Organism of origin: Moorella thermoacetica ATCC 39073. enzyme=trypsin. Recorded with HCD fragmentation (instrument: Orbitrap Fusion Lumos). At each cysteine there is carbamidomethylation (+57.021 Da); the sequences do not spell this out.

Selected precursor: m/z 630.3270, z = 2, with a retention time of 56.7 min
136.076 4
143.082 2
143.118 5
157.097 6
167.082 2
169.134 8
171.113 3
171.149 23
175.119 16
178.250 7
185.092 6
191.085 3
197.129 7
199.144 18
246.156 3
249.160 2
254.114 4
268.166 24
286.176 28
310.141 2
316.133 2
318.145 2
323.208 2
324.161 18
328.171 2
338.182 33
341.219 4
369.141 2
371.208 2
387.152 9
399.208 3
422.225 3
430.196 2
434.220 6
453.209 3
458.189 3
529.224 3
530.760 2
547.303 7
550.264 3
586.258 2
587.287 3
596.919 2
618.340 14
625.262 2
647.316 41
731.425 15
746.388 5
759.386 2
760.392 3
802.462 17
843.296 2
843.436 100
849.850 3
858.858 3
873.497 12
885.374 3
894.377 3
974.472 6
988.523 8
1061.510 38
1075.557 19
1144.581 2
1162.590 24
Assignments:
m/z 136.076: Y immonium
m/z 169.134: internal PV-CO
m/z 171.149: a2
m/z 175.119: y1
m/z 197.129: internal PV
m/z 199.144: b2
m/z 268.166: b3-H2O
m/z 286.176: b3
m/z 310.141: internal PPD
m/z 316.133: internal SMP
m/z 324.161: y5 2+
m/z 328.171: internal MPV
m/z 338.182: y2
m/z 399.208: b4-H2O
m/z 422.225: y7 2+
m/z 453.209: y3
m/z 550.264: y4
m/z 647.316: y5
m/z 746.388: y6
m/z 843.436: y7
m/z 974.472: y8
m/z 1061.510: y9
Potential peptides:
#1 VVSMPVPPDYR (0.99)
Backbone bonds with an ion: 9 of 10 | Order not fixed by the main ion series: none
Apparently also in the isolation window: PSSDAALALGMAR (2+), giving b2 185.092, y2 246.156, b4 387.152, y4 434.220, b5 458.189, b6 529.224, y5 547.303, y6 618.340, y7 731.425, y8 802.462, y9 873.497, y10 988.523, y11 1075.557, y12 1162.590